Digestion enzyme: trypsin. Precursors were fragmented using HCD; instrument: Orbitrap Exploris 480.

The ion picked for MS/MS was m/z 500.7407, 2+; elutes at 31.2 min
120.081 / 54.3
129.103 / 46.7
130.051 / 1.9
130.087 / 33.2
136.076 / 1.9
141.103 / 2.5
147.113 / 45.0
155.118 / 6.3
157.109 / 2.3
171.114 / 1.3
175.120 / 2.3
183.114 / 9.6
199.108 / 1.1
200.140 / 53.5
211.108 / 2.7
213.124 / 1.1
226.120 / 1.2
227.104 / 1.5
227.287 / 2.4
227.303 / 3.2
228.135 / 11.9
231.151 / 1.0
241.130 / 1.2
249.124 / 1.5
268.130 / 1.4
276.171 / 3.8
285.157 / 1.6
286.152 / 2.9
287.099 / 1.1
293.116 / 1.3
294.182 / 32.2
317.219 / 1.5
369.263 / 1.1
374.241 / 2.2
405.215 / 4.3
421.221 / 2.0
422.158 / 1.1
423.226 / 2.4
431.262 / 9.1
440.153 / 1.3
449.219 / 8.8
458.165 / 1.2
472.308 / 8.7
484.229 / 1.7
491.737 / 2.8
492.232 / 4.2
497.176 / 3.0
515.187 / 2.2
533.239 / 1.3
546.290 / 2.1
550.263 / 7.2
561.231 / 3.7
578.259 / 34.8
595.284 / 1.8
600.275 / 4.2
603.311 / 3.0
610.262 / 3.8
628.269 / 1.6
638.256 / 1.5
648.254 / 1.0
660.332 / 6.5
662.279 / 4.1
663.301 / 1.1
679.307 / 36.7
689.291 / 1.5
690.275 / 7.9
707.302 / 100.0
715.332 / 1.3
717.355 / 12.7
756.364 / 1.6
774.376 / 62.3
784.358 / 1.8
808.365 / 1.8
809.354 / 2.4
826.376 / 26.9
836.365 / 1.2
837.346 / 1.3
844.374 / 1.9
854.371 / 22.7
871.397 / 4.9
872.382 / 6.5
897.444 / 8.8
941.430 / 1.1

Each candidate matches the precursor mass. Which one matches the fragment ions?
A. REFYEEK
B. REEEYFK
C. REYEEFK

REYEEFK, option C.

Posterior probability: 0.99
Ions assigned:
  147.11 y1+ +K
  294.18 y2+ +F
  423.23 y3+ +E
  715.33 y5+ +YE
  844.37 y6+ +E
  286.15 b2+ +RE
  449.22 b3+ +Y
  578.26 b4+ +E
  707.30 b5+ +E
  854.37 b6+ +F
  129.10 y1-H2O+
  130.09 y1-NH3+
  276.17 y2-H2O+
  405.22 y3-H2O+
  561.23 b4-NH3+
  689.29 b5-H2O+
  690.28 b5-NH3+
  836.37 b6-H2O+
  837.35 b6-NH3+
  421.22 a3+
  550.26 a4+
  679.31 a5+
  826.38 a6+
  491.74 prec-H2O++
  492.23 prec-NH3++
  293.12 internal-EY
  422.16 internal-EYE
  120.08 immonium F
  136.08 immonium Y